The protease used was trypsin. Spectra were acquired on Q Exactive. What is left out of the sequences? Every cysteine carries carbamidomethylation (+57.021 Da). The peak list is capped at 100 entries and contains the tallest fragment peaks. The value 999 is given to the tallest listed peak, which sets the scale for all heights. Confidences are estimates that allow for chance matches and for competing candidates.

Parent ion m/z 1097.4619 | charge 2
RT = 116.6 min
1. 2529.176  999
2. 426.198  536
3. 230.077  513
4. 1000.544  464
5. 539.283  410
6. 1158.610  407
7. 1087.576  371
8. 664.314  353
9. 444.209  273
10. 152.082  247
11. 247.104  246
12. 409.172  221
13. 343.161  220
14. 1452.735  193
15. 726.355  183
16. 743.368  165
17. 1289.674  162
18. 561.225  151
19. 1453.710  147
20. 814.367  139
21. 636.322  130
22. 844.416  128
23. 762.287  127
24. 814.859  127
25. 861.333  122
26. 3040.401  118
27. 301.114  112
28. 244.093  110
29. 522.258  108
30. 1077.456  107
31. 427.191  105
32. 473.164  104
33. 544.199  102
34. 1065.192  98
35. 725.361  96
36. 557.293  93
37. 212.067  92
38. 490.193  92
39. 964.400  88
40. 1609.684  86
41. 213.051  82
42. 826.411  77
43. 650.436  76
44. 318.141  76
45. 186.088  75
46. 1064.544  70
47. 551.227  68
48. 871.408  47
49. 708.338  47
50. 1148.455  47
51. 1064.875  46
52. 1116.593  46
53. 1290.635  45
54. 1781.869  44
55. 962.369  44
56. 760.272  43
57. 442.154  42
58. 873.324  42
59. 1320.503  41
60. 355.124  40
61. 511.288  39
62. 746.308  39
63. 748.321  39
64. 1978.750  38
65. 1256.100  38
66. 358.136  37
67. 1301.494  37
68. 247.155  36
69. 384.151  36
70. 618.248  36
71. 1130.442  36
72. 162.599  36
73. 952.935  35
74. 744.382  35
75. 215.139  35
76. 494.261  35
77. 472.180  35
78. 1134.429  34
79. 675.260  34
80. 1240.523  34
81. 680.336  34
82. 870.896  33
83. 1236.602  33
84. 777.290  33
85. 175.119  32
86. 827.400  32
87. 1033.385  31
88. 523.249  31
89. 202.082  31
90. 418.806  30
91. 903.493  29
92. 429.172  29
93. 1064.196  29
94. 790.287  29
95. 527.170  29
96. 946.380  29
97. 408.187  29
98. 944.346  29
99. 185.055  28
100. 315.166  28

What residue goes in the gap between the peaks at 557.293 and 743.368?
Observed 186.075, residue mass 186.079, matched to tryptophan (W).

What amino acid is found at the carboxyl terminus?
Asparagine (N)

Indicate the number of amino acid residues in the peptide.
Number of residues: 20.

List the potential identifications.
#1 DNLTLWTSDQQDSEAGDANN: 0.99

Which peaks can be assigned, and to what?
247.10 (y2); 318.14 (y3); 490.19 (y5); 561.23 (y6); 777.29 (y8); 1148.46 (y11); 230.08 (b2); 343.16 (b3); 444.21 (b4); 557.29 (b5); 743.37 (b6); 844.42 (b7); 301.11 (y3-NH3); 472.18 (y5-H2O); 473.16 (y5-NH3); 544.20 (y6-NH3); 760.27 (y8-NH3); 1130.44 (y11-H2O); 212.07 (b2-H2O); 213.05 (b2-NH3); 426.20 (b4-H2O); 539.28 (b5-H2O); 725.36 (b6-H2O); 726.36 (b6-NH3); 826.41 (b7-H2O); 827.40 (b7-NH3); 202.08 (a2); 315.17 (a3); 244.09 (internal AGD); 358.14 (internal GDAN)

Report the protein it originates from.
14-3-3 protein eta (ywhah, A0A6P6QA36, Carassius auratus), residues 227 to 246 (not unique: other genes encoding it, 1).